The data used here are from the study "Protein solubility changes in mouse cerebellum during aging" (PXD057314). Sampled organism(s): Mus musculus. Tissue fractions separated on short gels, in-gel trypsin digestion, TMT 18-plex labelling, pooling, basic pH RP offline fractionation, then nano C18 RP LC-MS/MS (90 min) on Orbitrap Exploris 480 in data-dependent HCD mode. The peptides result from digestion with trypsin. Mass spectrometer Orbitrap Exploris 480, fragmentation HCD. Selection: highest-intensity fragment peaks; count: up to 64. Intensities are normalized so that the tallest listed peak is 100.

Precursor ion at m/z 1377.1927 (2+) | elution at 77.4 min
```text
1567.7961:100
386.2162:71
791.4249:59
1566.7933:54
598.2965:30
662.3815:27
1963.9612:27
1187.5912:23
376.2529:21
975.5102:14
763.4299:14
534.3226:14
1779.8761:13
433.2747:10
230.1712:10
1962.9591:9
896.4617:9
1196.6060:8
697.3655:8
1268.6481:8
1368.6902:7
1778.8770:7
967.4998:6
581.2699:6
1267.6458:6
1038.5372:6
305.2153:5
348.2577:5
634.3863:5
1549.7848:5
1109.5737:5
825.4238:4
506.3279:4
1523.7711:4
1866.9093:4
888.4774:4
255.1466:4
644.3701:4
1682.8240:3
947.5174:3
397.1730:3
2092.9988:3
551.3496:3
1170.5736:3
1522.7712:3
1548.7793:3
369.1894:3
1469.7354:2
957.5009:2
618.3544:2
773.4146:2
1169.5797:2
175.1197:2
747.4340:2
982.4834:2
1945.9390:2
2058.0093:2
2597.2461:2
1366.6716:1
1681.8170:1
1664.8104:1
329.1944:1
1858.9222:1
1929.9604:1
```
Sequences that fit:
  (+304.21)-AGTQEPSPDPTTASAAAAQVPDGGPR	99%
Modifications: a TMTpro tag on the N-terminus | Formula: C109[13C]7H186N32[15N]2O43 | Precursor error: +4.4 ppm | Intensity explained: 89% | Backbone bonds with an ion: 23 of 25 | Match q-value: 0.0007 | Protein: non-specific serine/threonine protein kinase (Wnk2, E9QM73) | Protein positions: 119-144 | Organism: Mus musculus | Observed mass: 2752.371 Da | Residues the ladder does not order: P21-D22, G24-P25
What each peak is:
1567.7961,y17+ 13C
386.2162,y4+
791.4249,b5+
1566.7933,y17+
598.2965,y6+
662.3815,b4+
1187.5912,b9+
376.2529,b1+
975.5102,b7+
763.4299,a5+
534.3226,b3+
1779.8761,y19+ 13C
433.2747,b2+
1962.9591,y21+
896.4617,y9+
1196.6060,y13+
697.3655,y7+
1268.6481,y14+ 13C
1368.6902,y15+
1778.8770,y19+
967.4998,y10+
581.2699,y6-NH3+
1267.6458,y14+
1038.5372,y11+
305.2153,intact tag
348.2577,a1+
634.3863,a4+
1109.5737,y12+
825.4238,y8+
506.3279,a3+
888.4774,b6+
255.1466,y2-NH3+
644.3701,b4-H2O+
947.5174,a7+
397.1730,PSPD internal
1170.5736,b9-NH3+
1548.7793,y17-H2O+
369.1894,y4-NH3+
1469.7354,y16+
957.5009,b7-H2O+
773.4146,b5-H2O+
1169.5797,b9-H2O+
175.1197,y1+
1945.9390,y21-NH3+
1681.8170,y18+
329.1944,y3+